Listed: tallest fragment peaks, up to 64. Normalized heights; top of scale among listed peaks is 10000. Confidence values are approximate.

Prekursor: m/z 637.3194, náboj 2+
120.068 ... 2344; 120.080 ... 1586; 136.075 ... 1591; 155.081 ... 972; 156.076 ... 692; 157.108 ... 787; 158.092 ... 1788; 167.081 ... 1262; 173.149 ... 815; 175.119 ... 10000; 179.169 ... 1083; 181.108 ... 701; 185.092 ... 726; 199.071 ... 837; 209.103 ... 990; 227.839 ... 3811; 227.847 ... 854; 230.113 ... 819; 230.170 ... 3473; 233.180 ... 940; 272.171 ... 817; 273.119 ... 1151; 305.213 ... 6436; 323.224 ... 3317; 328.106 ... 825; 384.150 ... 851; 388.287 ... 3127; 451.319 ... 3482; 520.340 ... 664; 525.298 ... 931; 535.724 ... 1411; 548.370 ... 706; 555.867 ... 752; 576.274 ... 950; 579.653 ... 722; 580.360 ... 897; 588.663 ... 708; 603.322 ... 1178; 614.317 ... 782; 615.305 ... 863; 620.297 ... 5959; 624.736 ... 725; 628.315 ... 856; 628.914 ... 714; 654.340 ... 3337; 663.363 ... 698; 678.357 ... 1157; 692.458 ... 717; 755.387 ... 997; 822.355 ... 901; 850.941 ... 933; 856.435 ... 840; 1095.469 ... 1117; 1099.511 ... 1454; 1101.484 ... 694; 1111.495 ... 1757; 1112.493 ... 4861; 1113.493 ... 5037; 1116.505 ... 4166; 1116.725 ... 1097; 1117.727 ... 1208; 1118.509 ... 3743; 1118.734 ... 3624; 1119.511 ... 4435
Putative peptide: [TMTpro]-FSDTTQDR
Match probability: 0.98
Mods: a TMTpro tag on the N-terminus | Formula: C47[13C]7H85N13[15N]2O20 | Calculated monoisotopic mass: 1272.6271 Da | Matched intensity: 31% | Bond coverage: 5 of 7 | Protein match: Outer kinetochore KNL1 complex subunit KNL1 (KNL1, Q8NG31) | Residues: 1810-1817 | Protein's organism: Homo sapiens | Order not fixed by the main ion series: S2-D3, Q6-D7
Matched peaks:
* 120.080 = imm. F
* 157.108 = y1-H2O
* 158.092 = y1-NH3
* 175.119 = y1
* 273.119 = y2-NH3
* 305.213 = intact tag
* 620.297 = y5
* 628.315 = precursor-H2O 2+
* 654.340 = b3
* 755.387 = b4
* 822.355 = y7
* 856.435 = b5
* 1099.511 = b7

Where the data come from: Species of origin: Homo sapiens. Experimental condition: method: TMTpro 18-plex, Orbitrap HCD MS2. The digestion used trypsin. Fragmentation = HCD.